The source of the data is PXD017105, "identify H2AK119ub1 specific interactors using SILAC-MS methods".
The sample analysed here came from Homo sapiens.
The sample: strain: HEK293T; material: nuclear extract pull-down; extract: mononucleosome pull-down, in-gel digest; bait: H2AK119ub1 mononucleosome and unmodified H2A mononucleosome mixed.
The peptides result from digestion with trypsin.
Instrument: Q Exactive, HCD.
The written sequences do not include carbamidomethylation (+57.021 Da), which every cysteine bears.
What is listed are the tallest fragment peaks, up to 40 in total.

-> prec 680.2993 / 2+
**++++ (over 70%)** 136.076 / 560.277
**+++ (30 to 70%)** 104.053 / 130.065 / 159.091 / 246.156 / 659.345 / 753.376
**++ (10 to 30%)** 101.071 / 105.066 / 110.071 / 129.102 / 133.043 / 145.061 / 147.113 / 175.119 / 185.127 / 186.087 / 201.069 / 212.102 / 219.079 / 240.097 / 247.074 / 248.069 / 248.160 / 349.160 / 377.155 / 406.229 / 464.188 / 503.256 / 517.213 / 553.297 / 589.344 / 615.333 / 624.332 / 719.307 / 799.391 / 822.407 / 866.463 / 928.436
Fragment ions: 104.053 [immonium M], 129.102 [y1-H2O], 133.043 [immonium C(cam)], 147.113 [y1], 219.079 [a2], 247.074 [b2], 248.160 [y2], 406.229 [y4], 553.297 [y5], 624.332 [y6], 753.376 [y7], 866.463 [y8]
Assignment: MDSCIEAFGTTK
Conf.: 99%
Competing matches: none in contention
Mods: only the fixed ones; Theoretical neutral mass: 1358.5846 Da; Mass error: -0.4 ppm; Organism: Homo sapiens; Measured neutral mass: 1358.584 Da; Order taken from the database: M1-D2, S3-C4, G9-T10